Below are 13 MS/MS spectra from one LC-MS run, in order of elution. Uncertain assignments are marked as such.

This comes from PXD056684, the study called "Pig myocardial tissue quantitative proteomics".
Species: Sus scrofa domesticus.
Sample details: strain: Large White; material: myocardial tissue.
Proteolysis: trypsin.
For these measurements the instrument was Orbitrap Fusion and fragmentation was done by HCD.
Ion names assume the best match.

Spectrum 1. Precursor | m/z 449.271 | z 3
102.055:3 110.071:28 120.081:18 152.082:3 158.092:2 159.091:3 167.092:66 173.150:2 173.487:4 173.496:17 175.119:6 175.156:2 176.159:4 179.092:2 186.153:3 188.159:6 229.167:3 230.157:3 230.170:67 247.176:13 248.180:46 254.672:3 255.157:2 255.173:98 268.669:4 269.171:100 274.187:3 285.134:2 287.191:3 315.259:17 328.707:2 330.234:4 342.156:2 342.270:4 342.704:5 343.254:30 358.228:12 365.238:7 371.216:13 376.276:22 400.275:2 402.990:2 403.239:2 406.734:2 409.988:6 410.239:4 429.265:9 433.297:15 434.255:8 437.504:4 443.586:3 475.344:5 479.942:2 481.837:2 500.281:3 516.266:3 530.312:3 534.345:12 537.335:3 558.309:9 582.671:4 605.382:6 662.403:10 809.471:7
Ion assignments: {"376.276": "y1", "433.297": "y2", "534.345": "y3", "605.382": "y4", "662.403": "y5", "809.471": "y6", "343.254": "b1", "537.335": "b2", "269.171": "b2²⁺", "342.704": "b3²⁺", "371.216": "b4²⁺", "406.734": "b5²⁺", "315.259": "a1", "110.071": "immonium H", "120.081": "immonium F", "230.170": "tag ion"}
Call: (+229.16)-IH(+57.02)FGATGK(+229.16)
Est. probability: 0.75
Not ruled out: none found

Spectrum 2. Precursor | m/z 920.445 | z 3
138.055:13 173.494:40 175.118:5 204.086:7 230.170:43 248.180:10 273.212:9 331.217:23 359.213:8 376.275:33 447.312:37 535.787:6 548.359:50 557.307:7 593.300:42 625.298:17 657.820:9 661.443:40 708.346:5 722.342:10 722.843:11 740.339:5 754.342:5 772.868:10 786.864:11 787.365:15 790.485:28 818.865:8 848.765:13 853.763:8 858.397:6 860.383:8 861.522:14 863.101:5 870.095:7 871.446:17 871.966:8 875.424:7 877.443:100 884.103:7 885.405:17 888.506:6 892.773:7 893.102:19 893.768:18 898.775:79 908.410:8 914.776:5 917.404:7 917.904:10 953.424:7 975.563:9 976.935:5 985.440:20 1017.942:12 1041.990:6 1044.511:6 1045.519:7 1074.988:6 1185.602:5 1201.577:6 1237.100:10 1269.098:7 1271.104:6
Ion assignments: {"376.275": "y1", "447.312": "y2", "548.359": "y3", "661.443": "y4", "790.485": "y5", "861.522": "y6", "359.213": "b1", "331.217": "a1", "230.170": "tag ion"}
Call: (+229.16)-EM(+15.99)TERLEEEEEMN(+0.98)AELTAK(+229.16) picked at isotope +2
Est. probability: 0.60
Not ruled out: (+229.16)-EM(+15.99)TERLEEEEEMNAELTAK(+229.16) picked at isotope +3 (0.20); (+229.16)-EMTERLEEEEEM(+15.99)NAELTAK(+229.16) picked at isotope +3 (0.10)

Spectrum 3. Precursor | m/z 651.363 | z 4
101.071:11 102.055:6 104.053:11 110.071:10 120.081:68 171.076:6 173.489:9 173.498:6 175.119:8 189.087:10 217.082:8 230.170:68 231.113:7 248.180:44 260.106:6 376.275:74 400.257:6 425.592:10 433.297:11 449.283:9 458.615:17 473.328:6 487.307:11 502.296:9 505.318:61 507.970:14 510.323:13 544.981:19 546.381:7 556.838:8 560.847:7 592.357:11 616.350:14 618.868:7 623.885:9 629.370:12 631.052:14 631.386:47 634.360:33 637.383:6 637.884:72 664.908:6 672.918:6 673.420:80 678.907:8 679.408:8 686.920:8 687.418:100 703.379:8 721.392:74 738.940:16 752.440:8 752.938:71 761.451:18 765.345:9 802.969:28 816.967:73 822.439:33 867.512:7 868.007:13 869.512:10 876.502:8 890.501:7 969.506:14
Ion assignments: {"376.275": "y1", "505.318": "y2", "634.360": "y3", "721.392": "y4", "822.439": "y5", "969.506": "y6", "510.323": "b4²⁺", "560.847": "b5²⁺", "637.884": "b7²⁺", "425.592": "b7³⁺", "687.418": "b8²⁺", "458.615": "b8³⁺", "752.938": "b9²⁺", "502.296": "b9³⁺", "816.967": "b10²⁺", "544.981": "b10³⁺", "890.501": "b11²⁺", "487.307": "y2-H2O", "616.350": "y3-H2O", "703.379": "y4-H2O", "629.370": "b7-NH3²⁺", "678.907": "b8-NH3²⁺", "171.076": "int(TS-H2O)", "189.087": "int(TS)", "217.082": "int(SE)", "260.106": "int(MQ)", "101.071": "immonium Q", "102.055": "immonium E", "104.053": "immonium M", "120.081": "immonium F", "230.170": "tag ion", "679.408": "b8-NH3²⁺ 13C"}
Call: (+229.16)-RK(+229.16)FETPGVMQFTSEEK(+229.16) picked at isotope +1
Est. probability: 0.99
Not ruled out: none found
Modifications: a TMT 6/10/11-plex tag on the N-terminus, a TMT 6/10/11-plex tag on K2 and a TMT 6/10/11-plex tag on K16 | Order not fixed by the main ion series: R1-E4, P6-G7

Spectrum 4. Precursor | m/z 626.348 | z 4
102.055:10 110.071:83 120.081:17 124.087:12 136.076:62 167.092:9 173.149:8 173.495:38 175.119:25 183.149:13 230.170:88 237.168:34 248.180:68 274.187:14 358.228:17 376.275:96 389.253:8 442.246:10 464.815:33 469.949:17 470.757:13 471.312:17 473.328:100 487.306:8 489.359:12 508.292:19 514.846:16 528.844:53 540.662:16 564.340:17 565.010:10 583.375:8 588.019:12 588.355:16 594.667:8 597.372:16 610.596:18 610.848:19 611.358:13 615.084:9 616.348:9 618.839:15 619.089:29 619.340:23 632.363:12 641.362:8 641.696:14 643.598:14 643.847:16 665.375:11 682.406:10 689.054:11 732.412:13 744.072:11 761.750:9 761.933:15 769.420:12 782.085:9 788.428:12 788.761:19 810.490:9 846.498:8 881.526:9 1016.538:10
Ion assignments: {"175.119": "y1", "274.187": "y2", "358.228": "b1", "471.312": "b2", "810.490": "b5", "102.055": "immonium E", "120.081": "immonium F", "230.170": "tag ion"}
Call: (+229.16)-QIPLEEFRPDSAK(+229.16)EEVR picked at isotope +1
Est. probability: 0.45
Not ruled out: none found

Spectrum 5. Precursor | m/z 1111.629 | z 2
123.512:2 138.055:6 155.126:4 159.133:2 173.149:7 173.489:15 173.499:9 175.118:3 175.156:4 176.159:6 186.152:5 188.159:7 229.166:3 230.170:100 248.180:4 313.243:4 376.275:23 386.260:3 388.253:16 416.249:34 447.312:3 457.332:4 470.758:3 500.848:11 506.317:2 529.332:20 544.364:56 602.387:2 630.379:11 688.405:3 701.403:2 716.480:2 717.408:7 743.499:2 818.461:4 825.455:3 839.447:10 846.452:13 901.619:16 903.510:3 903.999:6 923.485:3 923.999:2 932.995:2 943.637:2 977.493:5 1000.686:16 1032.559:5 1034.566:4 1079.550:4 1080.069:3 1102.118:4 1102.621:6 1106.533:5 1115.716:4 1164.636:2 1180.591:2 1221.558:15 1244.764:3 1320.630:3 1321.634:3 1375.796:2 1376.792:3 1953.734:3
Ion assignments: {"376.275": "y1", "447.312": "y2", "544.364": "y3", "901.619": "y4", "1000.686": "y5", "1115.716": "y6", "1244.764": "y7", "1375.796": "y8", "688.405": "y8²⁺", "903.510": "y12²⁺", "416.249": "b1", "529.332": "b2", "630.379": "b3", "717.408": "b4", "846.452": "b5", "977.493": "b6", "1106.533": "b7", "1221.558": "b8", "1320.630": "b9", "839.447": "b10²⁺", "923.485": "b12²⁺", "388.253": "a1", "602.387": "a3", "818.461": "a5", "1102.118": "p-H2O²⁺", "1102.621": "p-NH3²⁺", "457.332": "int(VK(+229.16))", "701.403": "int(EDVK(+229.16))", "230.170": "tag ion", "1321.634": "b9 13C", "1376.792": "y8 13C"}
Call: (+229.16)-WLTSEMEDVK(+229.16)PAK(+229.16) picked at isotope +1
Est. probability: 0.99
Not ruled out: none found
Modifications: a TMT 6/10/11-plex tag on the N-terminus, a TMT 6/10/11-plex tag on K10 and a TMT 6/10/11-plex tag on K13 | Order not fixed by the main ion series: none

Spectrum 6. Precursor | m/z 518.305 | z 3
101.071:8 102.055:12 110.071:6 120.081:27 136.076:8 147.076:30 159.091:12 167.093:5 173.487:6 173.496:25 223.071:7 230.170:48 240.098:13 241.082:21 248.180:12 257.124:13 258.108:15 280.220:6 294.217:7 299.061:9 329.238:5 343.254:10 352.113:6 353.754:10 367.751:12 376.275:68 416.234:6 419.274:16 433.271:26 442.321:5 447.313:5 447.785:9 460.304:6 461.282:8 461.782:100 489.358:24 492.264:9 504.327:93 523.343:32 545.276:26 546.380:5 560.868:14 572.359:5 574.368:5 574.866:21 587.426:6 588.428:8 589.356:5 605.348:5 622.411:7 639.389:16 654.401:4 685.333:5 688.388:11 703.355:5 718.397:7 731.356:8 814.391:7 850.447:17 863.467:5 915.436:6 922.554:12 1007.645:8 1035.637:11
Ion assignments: {"147.076": "y1", "587.426": "b1", "294.217": "b1²⁺", "367.751": "b2²⁺", "433.271": "b3²⁺", "922.554": "b4", "461.782": "b4²⁺", "1035.637": "b5", "574.866": "b6²⁺", "639.389": "b7²⁺", "257.124": "y2-H2O", "258.108": "y2-NH3", "1007.645": "a5", "101.071": "immonium Q", "102.055": "immonium E", "120.081": "immonium F", "230.170": "tag ion", "588.428": "b1 13C"}
Call: (+229.16)-K(+229.16)FMGLLEQQ picked at isotope +1
Est. probability: 0.99
Not ruled out: none found
Modifications: a TMT 6/10/11-plex tag on the N-terminus and a TMT 6/10/11-plex tag on K1 | Order not fixed by the main ion series: none

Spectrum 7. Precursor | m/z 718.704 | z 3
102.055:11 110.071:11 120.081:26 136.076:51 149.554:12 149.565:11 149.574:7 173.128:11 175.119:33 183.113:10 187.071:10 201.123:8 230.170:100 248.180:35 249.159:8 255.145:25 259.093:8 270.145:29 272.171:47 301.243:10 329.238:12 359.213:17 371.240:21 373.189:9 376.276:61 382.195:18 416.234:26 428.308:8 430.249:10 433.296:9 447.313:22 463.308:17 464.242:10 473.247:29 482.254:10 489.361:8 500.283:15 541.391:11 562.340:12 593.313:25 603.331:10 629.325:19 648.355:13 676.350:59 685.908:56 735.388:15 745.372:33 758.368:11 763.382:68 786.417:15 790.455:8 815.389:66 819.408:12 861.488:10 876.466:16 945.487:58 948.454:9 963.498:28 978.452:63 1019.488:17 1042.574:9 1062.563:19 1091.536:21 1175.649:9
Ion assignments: {"175.119": "y1", "272.171": "y2", "371.240": "y3", "500.283": "y4", "629.325": "y5", "758.368": "y6", "815.389": "y7", "978.452": "y8", "1091.536": "y9", "359.213": "b1", "416.234": "b2", "676.350": "b4", "763.382": "b5", "876.466": "b6", "963.498": "b7", "1062.563": "b8", "1175.649": "b9", "255.145": "y2-NH3", "745.372": "b5-H2O", "945.487": "b7-H2O", "648.355": "a4", "735.388": "a5", "173.128": "int(SI-CO)", "183.113": "int(SI-H2O)", "187.071": "int(GE)", "201.123": "int(SI)", "259.093": "int(EE)", "102.055": "immonium E", "136.076": "immonium Y", "230.170": "tag ion"}
Call: (+229.16)-EGPYSISVLYGEEEVPR picked at isotope +1
Est. probability: 0.99
Not ruled out: none found
Modifications: a TMT 6/10/11-plex tag on the N-terminus | Order not fixed by the main ion series: P3-Y4

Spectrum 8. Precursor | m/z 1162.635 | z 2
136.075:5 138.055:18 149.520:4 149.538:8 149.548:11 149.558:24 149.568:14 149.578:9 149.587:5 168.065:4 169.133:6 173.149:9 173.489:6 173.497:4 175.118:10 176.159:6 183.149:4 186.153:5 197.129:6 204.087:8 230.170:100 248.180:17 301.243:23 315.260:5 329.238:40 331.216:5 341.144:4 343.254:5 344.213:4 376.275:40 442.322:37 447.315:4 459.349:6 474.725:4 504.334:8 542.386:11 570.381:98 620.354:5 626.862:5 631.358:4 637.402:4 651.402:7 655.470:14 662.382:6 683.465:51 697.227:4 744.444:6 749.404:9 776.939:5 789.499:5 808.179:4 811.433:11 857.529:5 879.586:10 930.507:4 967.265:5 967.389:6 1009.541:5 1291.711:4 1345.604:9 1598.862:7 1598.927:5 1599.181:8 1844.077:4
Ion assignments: {"376.275": "y1", "504.334": "y2", "651.402": "y3", "811.433": "y4", "1345.604": "y9", "329.238": "b1", "442.322": "b2", "570.381": "b3", "683.465": "b4", "879.586": "b6", "301.243": "a1", "542.386": "a3", "655.470": "a4", "169.133": "int(PV-CO)", "197.129": "int(PV)", "230.170": "tag ion"}
Call: (+229.16)-VLQLPVVSGTC(+57.02)EC(+57.02)FQK(+229.16) picked at isotope +1
Est. probability: 0.99
Not ruled out: none found
Modifications: a TMT 6/10/11-plex tag on the N-terminus, carbamidomethylation on C11, carbamidomethylation on C13 and a TMT 6/10/11-plex tag on K16 | Order not fixed by the main ion series: P5-V6, S8-E12

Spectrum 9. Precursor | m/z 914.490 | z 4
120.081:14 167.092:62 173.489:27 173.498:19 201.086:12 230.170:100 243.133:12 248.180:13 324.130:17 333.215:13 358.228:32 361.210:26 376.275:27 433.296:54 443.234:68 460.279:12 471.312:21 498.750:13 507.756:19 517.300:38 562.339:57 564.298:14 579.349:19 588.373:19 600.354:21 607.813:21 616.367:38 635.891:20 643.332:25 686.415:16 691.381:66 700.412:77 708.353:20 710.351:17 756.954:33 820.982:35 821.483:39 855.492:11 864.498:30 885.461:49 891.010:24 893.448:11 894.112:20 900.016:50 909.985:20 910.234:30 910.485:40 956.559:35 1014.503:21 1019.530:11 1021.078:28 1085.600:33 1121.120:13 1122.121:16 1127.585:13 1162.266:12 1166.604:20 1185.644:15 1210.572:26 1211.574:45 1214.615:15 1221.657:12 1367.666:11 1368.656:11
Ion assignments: {"376.275": "y1", "433.296": "y2", "562.339": "y3", "691.381": "y4", "885.461": "y5", "443.234": "y5²⁺", "1014.503": "y6", "507.756": "y6²⁺", "1127.585": "y7", "564.298": "y7²⁺", "1214.615": "y8", "607.813": "y8²⁺", "643.332": "y9²⁺", "358.228": "b1", "471.312": "b2", "600.354": "b3", "579.349": "b6²⁺", "635.891": "b7²⁺", "700.412": "b8²⁺", "756.954": "b9²⁺", "820.982": "b10²⁺", "864.498": "b11²⁺", "900.016": "b12²⁺", "956.559": "b13²⁺", "1021.078": "b14²⁺", "1085.600": "b15²⁺", "1121.120": "b16²⁺", "1185.644": "b17²⁺", "498.750": "y6-H2O²⁺", "855.492": "b11-H2O²⁺", "891.010": "b12-H2O²⁺", "909.985": "p-H2O⁴⁺", "910.234": "p-NH3⁴⁺", "201.086": "int(EA)", "243.133": "int(LE)", "324.130": "int(EH(+57.02))", "230.170": "tag ion", "821.483": "b10²⁺ 13C", "910.485": "p-NH3⁴⁺ 13C"}
Call: (+229.16)-QLEAEK(+229.16)LELQSALEEAEASLEH(+57.02)EEGK(+229.16)
Est. probability: 0.90
Not ruled out: none found
Modifications: a TMT 6/10/11-plex tag on the N-terminus, a TMT 6/10/11-plex tag on K6, carbamidomethylation on H22 and a TMT 6/10/11-plex tag on K26 | Order not fixed by the main ion series: A4-K6

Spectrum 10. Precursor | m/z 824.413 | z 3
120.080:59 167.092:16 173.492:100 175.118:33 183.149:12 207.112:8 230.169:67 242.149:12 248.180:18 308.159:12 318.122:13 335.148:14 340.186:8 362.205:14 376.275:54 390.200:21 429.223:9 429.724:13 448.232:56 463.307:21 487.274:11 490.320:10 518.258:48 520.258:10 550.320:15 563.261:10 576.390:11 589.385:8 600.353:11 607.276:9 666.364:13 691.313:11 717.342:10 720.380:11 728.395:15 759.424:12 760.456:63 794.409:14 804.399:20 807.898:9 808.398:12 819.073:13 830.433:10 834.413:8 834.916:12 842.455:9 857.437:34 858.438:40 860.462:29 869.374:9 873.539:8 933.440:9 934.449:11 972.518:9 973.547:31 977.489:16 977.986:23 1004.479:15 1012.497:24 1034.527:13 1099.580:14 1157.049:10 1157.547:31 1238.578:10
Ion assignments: none made
Call: no peptide assigned

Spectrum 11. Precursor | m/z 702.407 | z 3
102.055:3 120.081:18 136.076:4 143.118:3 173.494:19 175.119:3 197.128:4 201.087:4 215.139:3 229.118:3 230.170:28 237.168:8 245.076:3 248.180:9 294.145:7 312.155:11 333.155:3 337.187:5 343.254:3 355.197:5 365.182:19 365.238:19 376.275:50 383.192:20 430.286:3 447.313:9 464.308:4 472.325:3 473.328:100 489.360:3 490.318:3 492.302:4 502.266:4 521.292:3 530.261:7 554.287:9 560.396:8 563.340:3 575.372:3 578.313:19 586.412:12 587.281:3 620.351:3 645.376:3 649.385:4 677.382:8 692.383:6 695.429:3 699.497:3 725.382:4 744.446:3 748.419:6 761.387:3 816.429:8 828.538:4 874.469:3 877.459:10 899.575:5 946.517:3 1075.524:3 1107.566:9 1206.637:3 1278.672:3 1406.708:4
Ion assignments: {"376.275": "y1", "473.328": "y2", "237.168": "y2²⁺", "586.412": "y3", "699.497": "y4", "828.538": "y5", "899.575": "y6", "1107.566": "b8", "1206.637": "b9", "1406.708": "b11", "201.087": "int(AE)", "333.155": "int(FGQ)", "102.055": "immonium E", "120.081": "immonium F", "136.076": "immonium Y", "230.170": "tag ion"}
Call: (+229.16)-Q(-17.03)LSAFGQYVAEILPK(+229.16)
Est. probability: 0.35
Not ruled out: (+229.16)-QLSAFGQ(-17.03)YVAEILPK(+229.16) (0.35)
The doubt is over which residue is modified.

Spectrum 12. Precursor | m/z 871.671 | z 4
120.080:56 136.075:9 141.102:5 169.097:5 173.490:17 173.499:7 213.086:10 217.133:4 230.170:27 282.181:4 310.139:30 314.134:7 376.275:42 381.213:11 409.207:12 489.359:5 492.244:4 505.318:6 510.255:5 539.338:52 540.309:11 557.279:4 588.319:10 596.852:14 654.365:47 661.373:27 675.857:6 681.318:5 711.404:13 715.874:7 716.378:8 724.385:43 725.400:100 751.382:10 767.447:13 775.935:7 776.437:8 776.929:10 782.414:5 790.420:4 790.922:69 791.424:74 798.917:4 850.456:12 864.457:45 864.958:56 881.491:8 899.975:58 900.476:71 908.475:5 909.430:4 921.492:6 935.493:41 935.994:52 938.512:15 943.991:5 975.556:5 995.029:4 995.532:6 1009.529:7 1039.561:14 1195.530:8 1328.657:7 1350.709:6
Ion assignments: {"557.279": "y5", "1328.657": "y12", "588.319": "b3", "751.382": "b4", "850.456": "b5", "1195.530": "b8", "120.080": "immonium F", "136.075": "immonium Y", "230.170": "tag ion"}
Call: (+229.16)-ETQYVDDDFPTDFPAIAPFLADIDTSHGR picked at isotope +1
Est. probability: 0.30
Not ruled out: none found

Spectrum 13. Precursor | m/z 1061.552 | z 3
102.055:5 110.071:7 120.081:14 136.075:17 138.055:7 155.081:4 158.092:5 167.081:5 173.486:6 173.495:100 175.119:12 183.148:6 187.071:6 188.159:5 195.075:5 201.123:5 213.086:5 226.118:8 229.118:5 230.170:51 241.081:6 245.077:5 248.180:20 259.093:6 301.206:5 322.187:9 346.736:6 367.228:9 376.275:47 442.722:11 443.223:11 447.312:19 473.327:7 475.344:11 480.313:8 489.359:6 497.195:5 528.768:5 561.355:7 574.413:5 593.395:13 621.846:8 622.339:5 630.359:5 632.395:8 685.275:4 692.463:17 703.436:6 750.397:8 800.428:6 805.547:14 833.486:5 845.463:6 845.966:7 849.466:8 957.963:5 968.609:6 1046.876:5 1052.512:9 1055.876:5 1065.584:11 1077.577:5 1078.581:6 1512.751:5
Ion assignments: {"376.275": "y1", "447.312": "y2", "561.355": "y3", "632.395": "y4", "703.436": "y5", "1065.584": "y8", "367.228": "b1", "480.313": "b2", "593.395": "b3", "692.463": "b4", "346.736": "b4²⁺", "805.547": "b5", "968.609": "b6", "622.339": "b8²⁺", "800.428": "b11²⁺", "102.055": "immonium E", "110.071": "immonium H", "120.081": "immonium F", "136.075": "immonium Y", "230.170": "tag ion"}
Call: (+229.16)-HILVLYN(+0.98)C(+57.02)QLDMTGEVSFQAANAK(+229.16) picked at isotope +1
Est. probability: 0.60
Not ruled out: (+229.16)-HILVLYNC(+57.02)Q(+0.98)LDMTGEVSFQAANAK(+229.16) picked at isotope +1 (0.25)